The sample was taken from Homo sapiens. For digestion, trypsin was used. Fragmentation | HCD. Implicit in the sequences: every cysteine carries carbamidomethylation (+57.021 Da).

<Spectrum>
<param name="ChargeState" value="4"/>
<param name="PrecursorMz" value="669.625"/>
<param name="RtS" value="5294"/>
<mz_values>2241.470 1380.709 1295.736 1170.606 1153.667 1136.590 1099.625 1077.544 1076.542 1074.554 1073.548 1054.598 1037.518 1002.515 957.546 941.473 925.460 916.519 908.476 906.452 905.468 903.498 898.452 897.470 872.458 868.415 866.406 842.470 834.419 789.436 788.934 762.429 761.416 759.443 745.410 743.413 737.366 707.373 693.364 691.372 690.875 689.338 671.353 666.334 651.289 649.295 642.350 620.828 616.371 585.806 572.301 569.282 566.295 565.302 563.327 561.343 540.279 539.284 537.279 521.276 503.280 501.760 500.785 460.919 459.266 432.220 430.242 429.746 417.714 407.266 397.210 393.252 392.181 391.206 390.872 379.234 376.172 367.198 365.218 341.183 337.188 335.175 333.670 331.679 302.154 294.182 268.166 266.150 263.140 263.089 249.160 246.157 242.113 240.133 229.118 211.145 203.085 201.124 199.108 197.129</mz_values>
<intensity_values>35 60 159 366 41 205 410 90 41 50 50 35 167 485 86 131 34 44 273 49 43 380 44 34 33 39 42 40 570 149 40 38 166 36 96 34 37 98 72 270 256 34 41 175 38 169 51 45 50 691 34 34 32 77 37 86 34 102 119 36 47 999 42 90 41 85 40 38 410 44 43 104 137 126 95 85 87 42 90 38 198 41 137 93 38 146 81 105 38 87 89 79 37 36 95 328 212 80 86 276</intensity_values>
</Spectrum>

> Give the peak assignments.
246.157 y2 +AR, 432.220 y4 +GE, 569.282 y5 +H, 666.334 y6 +P, 333.670 y6²⁺, 737.366 y7 +A, 834.419 y8 +P, 417.714 y8²⁺, 905.468 y9 +A, 1002.515 y10 +P, 501.760 y10²⁺, 1073.548 y11 +A, 537.279 y11²⁺, 1170.606 y12 +P, 585.806 y12²⁺, 390.872 y12³⁺, 642.350 y13²⁺ +L, 690.875 y14²⁺ +P, 460.919 y14³⁺, 788.934 y16²⁺ +PV, 240.133 b3 +AAP, 341.183 b4 +T, 539.284 b6 +PT, 707.373 b8 +PA, 903.498 b10 +PV, 1099.625 b12 +PV, 1295.736 b14 +PV, 521.276 b6-H2O, 197.129 internal-PV, 199.108 internal-PT, 211.145 internal-PL, 266.150 internal-PAP, 268.166 internal-APV, 294.182 internal-PVP, 337.188 internal-PAPA, 365.218 internal-PAPV, 367.198 internal-APTP, 379.234 internal-PLPA, 393.252 internal-PVPV, 397.210 internal-PTPT, 407.266 internal-PVPL, 561.343 internal-PAPVPV, 565.302 internal-PTPTPA, 391.206 y12³⁺ 13C, 691.372 y14²⁺ 13C, 1074.554 y11 13C

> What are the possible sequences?
1. AAPTPTPAPVPVPVPLPAPAPAPHGEAR (99%)

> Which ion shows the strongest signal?
The annotation at m/z 501.760 is y10²⁺, which stands for the last 10 residues (PAPAPHGEAR), charge 2+.